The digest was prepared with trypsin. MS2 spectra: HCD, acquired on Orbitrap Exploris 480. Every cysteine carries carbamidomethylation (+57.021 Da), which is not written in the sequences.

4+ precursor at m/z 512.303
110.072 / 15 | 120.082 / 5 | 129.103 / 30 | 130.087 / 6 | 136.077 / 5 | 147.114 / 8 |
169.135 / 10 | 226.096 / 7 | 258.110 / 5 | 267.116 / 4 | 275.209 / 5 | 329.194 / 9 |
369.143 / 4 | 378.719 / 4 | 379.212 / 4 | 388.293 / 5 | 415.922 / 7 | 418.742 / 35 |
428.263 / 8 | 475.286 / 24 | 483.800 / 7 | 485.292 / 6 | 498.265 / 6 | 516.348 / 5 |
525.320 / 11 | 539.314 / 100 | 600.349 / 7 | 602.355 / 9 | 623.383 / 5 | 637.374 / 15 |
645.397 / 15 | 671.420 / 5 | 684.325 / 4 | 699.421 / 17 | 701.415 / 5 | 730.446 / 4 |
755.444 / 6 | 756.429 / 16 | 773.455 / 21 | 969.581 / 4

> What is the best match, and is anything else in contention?
1. RTAVTAVHIQPVQEQIKK, very strong, 99%

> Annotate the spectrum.
Imm-H (110.072); y1-H2O (129.103); y1-NH3 (130.087); y1 (147.114); int. QE (258.110); y2 (275.209); b3 (329.194); y6-NH3++ (378.719); int. HIQ (379.212); y3 (388.293); b8++ (418.742); b4 (428.263); b9++ (475.286); y8++ (485.292); y4 (516.348); b10++ (539.314); b6 (600.349); b12++ (637.374); y5 (645.397); a7 (671.420); b7 (699.421); y6-H2O (755.444); y6-NH3 (756.429); y6 (773.455); y8 (969.581)

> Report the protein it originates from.
Titin (TTN, A0ABM5EUM0, Pogona vitticeps), residues 462 to 479.

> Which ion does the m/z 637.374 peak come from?
m/z 637.374 is b12++: the first 12 residues (RTAVTAVHIQPV), charge 2+.

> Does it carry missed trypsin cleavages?
2, C-terminal to R1 and K17.

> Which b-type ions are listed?
b3, b4, b6, b7, b8, b9, b10 and b12.